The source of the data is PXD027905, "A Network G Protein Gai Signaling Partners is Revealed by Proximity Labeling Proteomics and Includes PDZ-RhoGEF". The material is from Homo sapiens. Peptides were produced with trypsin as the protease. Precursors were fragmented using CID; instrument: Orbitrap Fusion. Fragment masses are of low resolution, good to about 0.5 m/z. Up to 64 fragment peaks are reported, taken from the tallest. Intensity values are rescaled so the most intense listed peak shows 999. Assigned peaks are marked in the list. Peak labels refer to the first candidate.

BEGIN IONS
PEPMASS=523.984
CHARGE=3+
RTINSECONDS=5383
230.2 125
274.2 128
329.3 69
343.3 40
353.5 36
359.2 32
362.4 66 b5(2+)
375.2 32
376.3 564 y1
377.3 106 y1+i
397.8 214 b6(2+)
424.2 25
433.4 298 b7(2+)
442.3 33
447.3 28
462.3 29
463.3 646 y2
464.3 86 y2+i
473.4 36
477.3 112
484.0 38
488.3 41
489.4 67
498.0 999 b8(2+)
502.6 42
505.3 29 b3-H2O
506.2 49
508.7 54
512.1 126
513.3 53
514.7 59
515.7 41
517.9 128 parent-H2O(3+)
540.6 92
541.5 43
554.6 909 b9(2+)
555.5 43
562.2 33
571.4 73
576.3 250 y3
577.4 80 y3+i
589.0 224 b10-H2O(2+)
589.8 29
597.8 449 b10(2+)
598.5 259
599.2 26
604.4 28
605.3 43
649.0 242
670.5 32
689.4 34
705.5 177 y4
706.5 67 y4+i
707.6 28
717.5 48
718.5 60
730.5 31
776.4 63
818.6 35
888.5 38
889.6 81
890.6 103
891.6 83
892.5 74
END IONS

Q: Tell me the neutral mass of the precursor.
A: Subtract 1.00728 from the m/z and multiply the result by 3: 1568.930 Da.

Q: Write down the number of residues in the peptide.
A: It has 11 residues.

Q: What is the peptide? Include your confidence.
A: (+229.16)-GHVSLAAELSK(+229.16) 0.99

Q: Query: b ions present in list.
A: b5, b6, b7, b8, b9 and b10.

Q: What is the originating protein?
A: E3 SUMO-protein ligase RanBP2 (RANBP2, P49792), residues 3050 to 3060.

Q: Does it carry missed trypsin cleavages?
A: None were missed.

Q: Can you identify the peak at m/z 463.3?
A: You are looking at y2 at m/z 463.3, which corresponds to the last 2 residues (SK), charge 1+.